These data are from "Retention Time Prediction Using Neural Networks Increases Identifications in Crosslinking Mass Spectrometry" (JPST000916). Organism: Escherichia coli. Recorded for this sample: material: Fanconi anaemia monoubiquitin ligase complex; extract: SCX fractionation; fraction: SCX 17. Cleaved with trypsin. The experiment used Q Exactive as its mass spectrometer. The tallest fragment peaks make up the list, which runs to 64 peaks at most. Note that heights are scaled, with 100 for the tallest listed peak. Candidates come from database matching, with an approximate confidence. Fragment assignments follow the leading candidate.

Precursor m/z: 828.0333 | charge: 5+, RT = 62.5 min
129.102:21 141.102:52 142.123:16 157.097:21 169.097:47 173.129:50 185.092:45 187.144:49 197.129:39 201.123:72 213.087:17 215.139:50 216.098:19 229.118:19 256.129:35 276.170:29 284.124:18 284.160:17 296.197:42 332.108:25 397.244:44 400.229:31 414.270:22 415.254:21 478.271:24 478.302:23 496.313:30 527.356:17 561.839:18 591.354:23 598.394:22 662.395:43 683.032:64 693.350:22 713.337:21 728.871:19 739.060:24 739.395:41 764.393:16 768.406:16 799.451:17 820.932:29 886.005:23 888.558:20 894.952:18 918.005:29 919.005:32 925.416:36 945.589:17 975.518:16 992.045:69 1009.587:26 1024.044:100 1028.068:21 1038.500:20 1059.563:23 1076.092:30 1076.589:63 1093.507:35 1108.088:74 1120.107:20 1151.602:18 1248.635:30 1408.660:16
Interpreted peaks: 129.10 -> y1-18; 141.10 -> int PA-28; 157.10 -> int SP-28; 169.10 -> int PA; 173.13 -> int TV-28; 185.09 -> int SP; 187.14 -> a2; 197.13 -> b2-18; 201.12 -> int TV; 213.09 -> int PD; 215.14 -> b2; 216.10 -> int TN; 229.12 -> int DL; 256.13 -> int SPA; 276.17 -> int FK; 284.12 -> int APD; 296.20 -> b3-18; 332.11 -> int TDD; 397.24 -> b4-18; 400.23 -> y7(2+); 414.27 -> y4-64; 415.25 -> b4; 478.27 -> y4; 496.31 -> b5-18; 527.36 -> y5-64; 561.84 -> y10(2+); 591.35 -> y5; 598.39 -> y6-64; 662.40 -> y6; 683.03 -> y18(3+); 713.34 -> int PDAWSR; 739.06 -> y20(3+); 739.40 -> y20(3+) M+1; 799.45 -> y7; 886.01 -> y16-64(2+); 888.56 -> b8; 918.01 -> y16(2+); 945.59 -> y9-64; 975.52 -> y17(2+); 992.05 -> y18-64(2+); 1009.59 -> y9; 1024.04 -> y18(2+); 1059.56 -> y19(2+); 1076.09 -> y20-64(2+); 1076.59 -> y20-64(2+) M+1; 1108.09 -> y20(2+); 1151.60 -> y21(2+)
Match: LTVTVFKVTGETNTDDLSPAPDAWSRPDIPLHALAM[+15.9949]LK (prob. 0.90)
PTMs: oxidation on M36
Precursor error: +0.0 ppm
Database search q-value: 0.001
Protein's organism: Escherichia coli
Measured neutral mass: 4135.130 Da